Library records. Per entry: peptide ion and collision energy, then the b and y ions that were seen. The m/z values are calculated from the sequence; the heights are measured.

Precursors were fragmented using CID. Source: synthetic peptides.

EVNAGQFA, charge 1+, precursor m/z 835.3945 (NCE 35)
    343.161[2.00] [b3+]
    365.182[7.00] [y3+]
    414.198[7.00] [b4+]
    422.203[2.00] [y4+]
    471.220[5.00] [b5+]
    493.241[15.00] [y5+]
    599.278[58.98] [b6+]
    607.283[40.99] [y6+]
    746.347[100.00] [b7+]

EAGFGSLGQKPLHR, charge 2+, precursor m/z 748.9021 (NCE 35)
    258.108[3.00] [b3+]
    312.178[7.00] [y2+]
    405.177[3.00] [b4+]
    418.248[3.00] [y7++]
    425.262[4.00] [y3+]
    462.198[4.00] [b5+]
    474.791[5.00] [y8++]
    488.248[9.00] [b10++]
    518.307[7.00] [y9++]
    522.315[100.00] [y4+]
    536.775[2.00] [b11++]
    546.817[12.00] [y10++]
    549.230[4.00] [b6+]
    593.317[2.00] [b12++]
    620.352[21.00] [y11++]
    648.862[47.00] [y12++]
    650.410[37.99] [y5+]
    661.846[8.00] [b13++]
    662.314[8.00] [b7+]
    684.381[38.99] [y13++]
    719.336[9.00] [b8+]
    778.468[13.00] [y6+]
    835.490[56.01] [y7+]
    847.394[20.00] [b9+]
    948.574[20.00] [y8+]
    975.489[10.00] [b10+]
    1035.606[10.00] [y9+]
    1072.542[2.00] [b11+]
    1092.627[21.00] [y10+]
    1185.626[2.00] [b12+]
    1239.696[1.00] [y11+]
    1296.717[1.00] [y12+]
    1322.685[16.00] [b13+]
    1367.754[2.00] [y13+]

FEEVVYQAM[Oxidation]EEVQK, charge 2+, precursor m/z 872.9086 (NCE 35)
    275.171[1.61] [y2+]
    277.118[6.45] [b2+]
    374.240[9.68] [y3+]
    406.161[9.68] [b3+]
    489.732[3.23] [y8++]
    503.282[12.90] [y4+]
    505.229[22.58] [b4+]
    571.263[8.06] [y9++]
    604.298[25.81] [b5+]
    620.798[3.23] [y10++]
    632.325[12.90] [y5+]
    670.332[4.84] [y11++]
    734.853[9.68] [y12++]
    767.361[20.97] [b6+]
    779.360[30.64] [y6+]
    850.398[85.50] [y7+]
    895.420[12.90] [b7+]
    966.457[14.51] [b8+]
    978.456[35.47] [y8+]
    1113.492[9.68] [b9+]
    1141.519[100.00] [y9+]
    1240.588[37.08] [y10+]
    1242.535[8.06] [b10+]
    1339.656[6.45] [y11+]
    1371.577[19.36] [b11+]
    1468.699[3.23] [y12+]
    1470.646[12.90] [b12+]
    1597.741[3.23] [y13+]
    1598.704[9.68] [b13+]

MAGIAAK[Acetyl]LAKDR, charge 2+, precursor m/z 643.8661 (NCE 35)
    203.085[5.00] [b2+]
    260.106[28.00] [b3+]
    290.146[43.99] [y2+]
    373.190[6.00] [b4+]
    386.737[3.00] [y6++]
    399.731[3.00] [b8++]
    418.241[18.01] [y3+]
    422.256[10.00] [y7++]
    444.228[5.00] [b5+]
    457.775[21.00] [y8++]
    489.278[28.00] [y4+]
    499.297[1.00] [b10++]
    514.317[10.00] [y9++]
    515.265[28.00] [b6+]
    542.827[58.98] [y10++]
    556.810[2.00] [b11++]
    578.346[30.00] [y11++]
    602.362[33.01] [y5+]
    685.370[9.00] [b7+]
    772.468[34.01] [y6+]
    798.454[7.00] [b8+]
    843.505[58.01] [y7+]
    869.491[7.00] [b9+]
    914.542[100.00] [y8+]
    997.586[2.00] [b10+]
    1027.626[16.00] [y9+]
    1084.647[11.00] [y10+]
    1112.613[26.00] [b11+]
    1155.684[3.00] [y11+]